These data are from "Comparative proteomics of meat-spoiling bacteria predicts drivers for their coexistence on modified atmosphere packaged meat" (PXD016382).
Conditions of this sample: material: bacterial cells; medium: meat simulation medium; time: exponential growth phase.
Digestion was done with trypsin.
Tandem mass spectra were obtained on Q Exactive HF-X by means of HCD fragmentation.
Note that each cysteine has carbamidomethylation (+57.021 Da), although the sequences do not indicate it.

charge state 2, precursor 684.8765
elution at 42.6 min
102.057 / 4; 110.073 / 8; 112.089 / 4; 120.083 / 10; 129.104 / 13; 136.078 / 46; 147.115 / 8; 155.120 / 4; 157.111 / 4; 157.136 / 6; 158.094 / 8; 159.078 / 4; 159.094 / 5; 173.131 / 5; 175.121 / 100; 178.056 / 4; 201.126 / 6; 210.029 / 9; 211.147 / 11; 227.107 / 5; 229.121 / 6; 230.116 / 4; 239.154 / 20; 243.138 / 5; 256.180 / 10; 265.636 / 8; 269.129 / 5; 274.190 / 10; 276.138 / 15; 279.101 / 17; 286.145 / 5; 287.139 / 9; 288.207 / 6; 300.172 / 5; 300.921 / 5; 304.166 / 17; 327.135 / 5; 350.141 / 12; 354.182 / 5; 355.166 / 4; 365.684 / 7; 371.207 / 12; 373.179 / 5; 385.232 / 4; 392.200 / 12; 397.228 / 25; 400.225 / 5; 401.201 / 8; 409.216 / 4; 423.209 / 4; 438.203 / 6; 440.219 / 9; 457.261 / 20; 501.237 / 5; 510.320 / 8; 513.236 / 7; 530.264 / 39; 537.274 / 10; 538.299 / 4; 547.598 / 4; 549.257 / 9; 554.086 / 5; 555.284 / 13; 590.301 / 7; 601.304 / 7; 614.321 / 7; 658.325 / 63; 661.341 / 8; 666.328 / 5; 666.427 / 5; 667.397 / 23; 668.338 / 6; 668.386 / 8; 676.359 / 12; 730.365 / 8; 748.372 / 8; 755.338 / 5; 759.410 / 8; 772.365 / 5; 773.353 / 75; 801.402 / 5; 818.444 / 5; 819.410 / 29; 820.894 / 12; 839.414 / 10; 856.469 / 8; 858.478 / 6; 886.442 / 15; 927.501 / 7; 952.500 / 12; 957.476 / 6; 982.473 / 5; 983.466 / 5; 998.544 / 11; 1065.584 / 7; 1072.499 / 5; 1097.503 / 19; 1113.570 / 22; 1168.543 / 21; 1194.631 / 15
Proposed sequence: VRDAAYYIIER
Confidence: 0.99
Molecular formula: C62H97N17O18
Precursor error: +13.7 ppm
Intensity explained: 30%
Bonds covered: 8 of 10
Species: Brochothrix thermosphacta
Matched peaks:
immonium E: 102.057
immonium R-17: 112.089
immonium Y: 136.078
y1-18: 157.111
y1-17: 158.094
y1: 175.121
b2-17: 239.154
b2: 256.180
y2-17: 287.139
y2: 304.166
b3-17: 354.182
b3: 371.207
y3-17: 400.225
prec-17(2+): 676.359
b7: 839.414
y6: 856.469
y7: 927.501
b8: 952.500
y8: 998.544
b9: 1065.584
y9: 1113.570
b10: 1194.631